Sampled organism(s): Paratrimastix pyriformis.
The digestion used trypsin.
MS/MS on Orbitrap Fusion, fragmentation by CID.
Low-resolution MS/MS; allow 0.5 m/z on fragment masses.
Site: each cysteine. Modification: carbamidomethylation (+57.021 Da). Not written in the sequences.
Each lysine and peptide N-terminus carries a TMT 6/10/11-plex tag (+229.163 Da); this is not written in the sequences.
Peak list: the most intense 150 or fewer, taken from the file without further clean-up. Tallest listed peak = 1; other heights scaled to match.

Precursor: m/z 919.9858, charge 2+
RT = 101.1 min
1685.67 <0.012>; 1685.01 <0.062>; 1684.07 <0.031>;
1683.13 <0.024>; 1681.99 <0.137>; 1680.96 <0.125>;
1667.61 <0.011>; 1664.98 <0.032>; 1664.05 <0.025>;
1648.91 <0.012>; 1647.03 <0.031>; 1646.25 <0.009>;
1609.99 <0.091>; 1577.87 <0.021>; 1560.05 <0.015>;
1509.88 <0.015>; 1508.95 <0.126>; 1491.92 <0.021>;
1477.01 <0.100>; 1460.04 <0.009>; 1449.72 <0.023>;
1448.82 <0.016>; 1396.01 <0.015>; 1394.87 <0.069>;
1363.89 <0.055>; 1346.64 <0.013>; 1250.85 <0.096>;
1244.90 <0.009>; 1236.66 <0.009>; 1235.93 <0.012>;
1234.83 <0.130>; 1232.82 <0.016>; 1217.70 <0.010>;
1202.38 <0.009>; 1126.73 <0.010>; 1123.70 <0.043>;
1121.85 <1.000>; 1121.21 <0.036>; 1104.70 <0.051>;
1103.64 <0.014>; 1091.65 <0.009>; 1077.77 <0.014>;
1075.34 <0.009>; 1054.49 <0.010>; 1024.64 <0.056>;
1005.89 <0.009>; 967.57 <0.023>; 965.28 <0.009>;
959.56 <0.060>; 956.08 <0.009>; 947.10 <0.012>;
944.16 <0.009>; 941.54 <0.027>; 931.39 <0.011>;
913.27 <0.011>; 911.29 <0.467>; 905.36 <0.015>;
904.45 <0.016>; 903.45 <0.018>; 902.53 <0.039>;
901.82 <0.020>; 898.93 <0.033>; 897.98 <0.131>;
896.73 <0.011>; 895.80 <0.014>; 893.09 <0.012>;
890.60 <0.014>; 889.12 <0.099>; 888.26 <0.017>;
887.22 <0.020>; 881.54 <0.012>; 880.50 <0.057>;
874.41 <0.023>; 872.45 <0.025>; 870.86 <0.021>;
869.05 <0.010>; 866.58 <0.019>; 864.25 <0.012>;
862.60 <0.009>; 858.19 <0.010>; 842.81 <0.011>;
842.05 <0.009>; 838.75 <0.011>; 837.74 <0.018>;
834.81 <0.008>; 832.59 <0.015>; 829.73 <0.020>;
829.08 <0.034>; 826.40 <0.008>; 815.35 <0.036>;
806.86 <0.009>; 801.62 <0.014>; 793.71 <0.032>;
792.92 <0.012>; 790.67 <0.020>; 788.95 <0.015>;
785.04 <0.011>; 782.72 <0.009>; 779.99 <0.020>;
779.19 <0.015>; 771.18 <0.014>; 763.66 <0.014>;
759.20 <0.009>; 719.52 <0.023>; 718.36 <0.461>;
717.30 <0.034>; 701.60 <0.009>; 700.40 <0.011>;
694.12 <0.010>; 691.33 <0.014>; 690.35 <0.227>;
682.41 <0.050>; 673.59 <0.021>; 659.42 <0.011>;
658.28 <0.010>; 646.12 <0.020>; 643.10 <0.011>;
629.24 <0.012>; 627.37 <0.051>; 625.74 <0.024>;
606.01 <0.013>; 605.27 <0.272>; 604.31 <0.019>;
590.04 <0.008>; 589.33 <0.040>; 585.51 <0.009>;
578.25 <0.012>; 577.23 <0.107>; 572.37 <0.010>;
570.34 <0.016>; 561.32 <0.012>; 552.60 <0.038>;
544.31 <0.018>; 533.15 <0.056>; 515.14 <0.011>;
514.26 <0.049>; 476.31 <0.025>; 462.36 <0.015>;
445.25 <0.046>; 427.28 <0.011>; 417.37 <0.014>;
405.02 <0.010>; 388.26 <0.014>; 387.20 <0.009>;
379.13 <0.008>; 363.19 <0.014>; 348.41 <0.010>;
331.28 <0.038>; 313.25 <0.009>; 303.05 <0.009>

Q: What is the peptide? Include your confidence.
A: TNCLPGSYQLLTSR [0.99]

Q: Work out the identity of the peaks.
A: {"1121.85": "y10", "911.29": "p-H2O++", "718.36": "b4", "605.27": "b3", "690.35": "a4", "1234.83": "y11", "1508.95": "y13", "577.23": "a3", "1477.01": "b11", "1250.85": "b9", "1394.87": "y12", "959.56": "b7", "880.50": "y7", "1024.64": "y9", "1363.89": "b10", "445.25": "b2", "589.33": "y5", "331.28": "b1", "1664.98": "b13", "1647.03": "b13-H2O", "941.54": "b7-H2O", "476.31": "y4", "872.45": "b6", "719.52": "b4 M+1", "967.57": "y8", "1577.87": "b12", "1491.92": "y13-NH3", "1509.88": "y13 M+1", "1396.01": "y12 M+1", "1235.93": "y11 M+1", "881.54": "y7 M+1"}

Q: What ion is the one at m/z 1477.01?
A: m/z 1477.01 is assigned as b11, that is, the first 11 residues (TNCLPGSYQLL), charge 1+.

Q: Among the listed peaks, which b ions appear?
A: b1, b2, b3, b4, b6, b7, b9, b10, b11, b12 and b13.

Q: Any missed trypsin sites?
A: Zero missed sites.